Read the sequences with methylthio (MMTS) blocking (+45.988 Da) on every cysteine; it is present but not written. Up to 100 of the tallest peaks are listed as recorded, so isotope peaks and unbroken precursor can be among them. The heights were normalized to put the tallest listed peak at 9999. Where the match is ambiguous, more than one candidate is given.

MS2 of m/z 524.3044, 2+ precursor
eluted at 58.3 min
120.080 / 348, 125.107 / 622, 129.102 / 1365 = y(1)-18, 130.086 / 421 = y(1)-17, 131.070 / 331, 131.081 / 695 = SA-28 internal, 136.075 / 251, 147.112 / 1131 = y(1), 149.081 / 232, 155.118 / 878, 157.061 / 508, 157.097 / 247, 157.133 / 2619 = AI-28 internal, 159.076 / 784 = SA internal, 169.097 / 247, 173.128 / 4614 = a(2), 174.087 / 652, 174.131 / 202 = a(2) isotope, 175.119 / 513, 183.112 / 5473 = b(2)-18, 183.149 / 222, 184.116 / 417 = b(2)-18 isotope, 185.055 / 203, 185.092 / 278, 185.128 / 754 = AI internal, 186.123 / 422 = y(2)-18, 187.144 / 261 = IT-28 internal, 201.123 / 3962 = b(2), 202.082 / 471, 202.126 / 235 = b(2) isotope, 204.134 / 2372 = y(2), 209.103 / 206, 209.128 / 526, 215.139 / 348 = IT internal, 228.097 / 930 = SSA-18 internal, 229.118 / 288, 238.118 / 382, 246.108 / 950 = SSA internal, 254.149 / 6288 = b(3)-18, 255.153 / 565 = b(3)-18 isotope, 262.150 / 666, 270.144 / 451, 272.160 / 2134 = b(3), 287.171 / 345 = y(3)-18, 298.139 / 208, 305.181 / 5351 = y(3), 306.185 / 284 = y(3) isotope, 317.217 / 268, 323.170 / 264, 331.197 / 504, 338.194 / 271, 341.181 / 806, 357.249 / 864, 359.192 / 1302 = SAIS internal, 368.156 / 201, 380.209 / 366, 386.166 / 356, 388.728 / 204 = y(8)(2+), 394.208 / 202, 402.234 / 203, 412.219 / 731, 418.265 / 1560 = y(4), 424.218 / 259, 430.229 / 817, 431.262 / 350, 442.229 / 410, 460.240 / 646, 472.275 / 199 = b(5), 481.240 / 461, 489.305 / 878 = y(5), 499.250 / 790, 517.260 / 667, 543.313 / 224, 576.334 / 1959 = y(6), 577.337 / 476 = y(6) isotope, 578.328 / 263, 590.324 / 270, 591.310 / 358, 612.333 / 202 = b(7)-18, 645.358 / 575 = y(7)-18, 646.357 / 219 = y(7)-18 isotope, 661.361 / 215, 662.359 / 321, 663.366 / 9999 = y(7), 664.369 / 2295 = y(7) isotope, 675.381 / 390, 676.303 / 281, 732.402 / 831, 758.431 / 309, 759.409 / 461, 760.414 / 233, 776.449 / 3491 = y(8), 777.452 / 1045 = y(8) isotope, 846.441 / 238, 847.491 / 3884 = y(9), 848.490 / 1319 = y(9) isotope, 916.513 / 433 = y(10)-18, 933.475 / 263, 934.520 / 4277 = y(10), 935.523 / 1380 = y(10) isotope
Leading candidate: LSAISSAITGK
Assignment confidence: 99%
Elemental formula: C45H82N12O16
Calculated monoisotopic mass: 1046.5972 Da
Error: -2.8 ppm
Share of listed intensity explained: 78%
Bond coverage: 10 of 10
Probable second peptide in the scan: NSDGPFNIGK/2 at m/z 524.76, with b(2) 202.082, y(3) 317.217, y(4) 431.262, y(5) 578.328, y(6) 675.381, y(7) 732.402

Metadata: The sample is from Marchantia polymorpha. Proteins were subjected to digestion with trypsin. Mass spectrometer: Orbitrap Exploris 480. Fragmentation method: HCD.